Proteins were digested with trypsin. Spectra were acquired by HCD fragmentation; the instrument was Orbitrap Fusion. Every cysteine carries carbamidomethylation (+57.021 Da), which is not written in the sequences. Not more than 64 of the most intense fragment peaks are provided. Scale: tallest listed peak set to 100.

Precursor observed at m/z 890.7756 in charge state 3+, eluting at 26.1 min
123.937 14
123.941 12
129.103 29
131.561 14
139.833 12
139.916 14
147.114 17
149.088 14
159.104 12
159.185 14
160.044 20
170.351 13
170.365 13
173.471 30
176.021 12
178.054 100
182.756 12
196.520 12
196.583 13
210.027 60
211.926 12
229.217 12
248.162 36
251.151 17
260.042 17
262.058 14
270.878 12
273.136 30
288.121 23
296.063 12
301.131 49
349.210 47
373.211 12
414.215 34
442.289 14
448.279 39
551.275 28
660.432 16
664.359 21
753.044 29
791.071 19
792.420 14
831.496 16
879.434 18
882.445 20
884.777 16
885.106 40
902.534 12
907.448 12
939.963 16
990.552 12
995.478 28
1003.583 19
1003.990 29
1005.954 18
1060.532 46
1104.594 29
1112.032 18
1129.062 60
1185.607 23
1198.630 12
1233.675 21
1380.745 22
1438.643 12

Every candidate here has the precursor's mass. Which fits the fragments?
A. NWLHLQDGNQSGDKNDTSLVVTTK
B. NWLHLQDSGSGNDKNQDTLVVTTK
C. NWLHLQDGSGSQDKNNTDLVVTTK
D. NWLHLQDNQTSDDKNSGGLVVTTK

The peptide is NWLHLQDGSGSQDKNNTDLVVTTK (C).

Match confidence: almost certain, 99%
Peak identities: y1-H2O = 129.103; y1 = 147.114; y2 = 248.162; int(LH) = 251.151; a2 = 273.136; b2 = 301.131; y3 = 349.210; b3 = 414.215; y4 = 448.279; b4 = 551.275; y6 = 660.432; b5 = 664.359; y21^3 = 753.044; b6 = 792.420; y17^2 = 882.445; precursor-H2O^3 = 884.777; precursor-NH3^3 = 885.106; b7 = 907.448; y18^2 = 939.963; y9 = 990.552; y19-NH3^2 = 995.478; y19^2 = 1003.990; b18^2 = 1005.954; y20^2 = 1060.532; y10 = 1104.594; b20^2 = 1112.032; y21^2 = 1129.062; y22^2 = 1185.607; b13 = 1438.643
Looks chimeric with: TEGIFTETAGGVTVAVTK [z=2] - b3 = 288.121; y9 = 831.496; y10 = 902.534; y11 = 1003.583; y13 = 1233.675; y14 = 1380.745